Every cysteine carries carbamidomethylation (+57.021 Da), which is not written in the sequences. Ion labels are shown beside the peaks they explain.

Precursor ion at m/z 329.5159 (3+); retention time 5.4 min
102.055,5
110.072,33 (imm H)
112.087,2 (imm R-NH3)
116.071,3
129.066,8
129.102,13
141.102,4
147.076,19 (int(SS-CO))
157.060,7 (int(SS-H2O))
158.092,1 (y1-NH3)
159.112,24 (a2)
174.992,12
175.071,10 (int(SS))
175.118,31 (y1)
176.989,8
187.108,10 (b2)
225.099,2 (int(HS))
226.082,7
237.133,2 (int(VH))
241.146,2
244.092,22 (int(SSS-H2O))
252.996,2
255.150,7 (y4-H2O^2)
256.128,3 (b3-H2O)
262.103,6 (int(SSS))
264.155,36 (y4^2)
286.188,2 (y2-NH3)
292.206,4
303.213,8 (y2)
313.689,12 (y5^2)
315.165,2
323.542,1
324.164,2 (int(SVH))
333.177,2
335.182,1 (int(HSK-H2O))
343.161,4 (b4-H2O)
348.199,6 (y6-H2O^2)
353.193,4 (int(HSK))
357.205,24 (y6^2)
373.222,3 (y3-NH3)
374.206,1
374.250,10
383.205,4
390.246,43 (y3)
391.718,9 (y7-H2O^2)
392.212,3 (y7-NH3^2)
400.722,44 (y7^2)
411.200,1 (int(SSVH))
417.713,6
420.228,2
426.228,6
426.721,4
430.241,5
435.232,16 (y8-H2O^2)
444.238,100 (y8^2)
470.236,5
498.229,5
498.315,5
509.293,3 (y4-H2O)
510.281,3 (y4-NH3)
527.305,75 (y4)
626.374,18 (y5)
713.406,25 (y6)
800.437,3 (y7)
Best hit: VSSSVHSKR 0.99
Chemical formula: C40H71N15O14
Calculated monoisotopic mass: 985.5305 Da
Mass error: -4.7 ppm
Cleavages seen: 8 of 8
Protein's organism: Homo sapiens
Neutral mass: 985.526 Da

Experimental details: Sample organism: Homo sapiens. The sample: strain: HCC1143; material: cells; extract: HLA class I bound peptides (immunoprecipitation); method: Q Exactive. The method of fragmentation was HCD.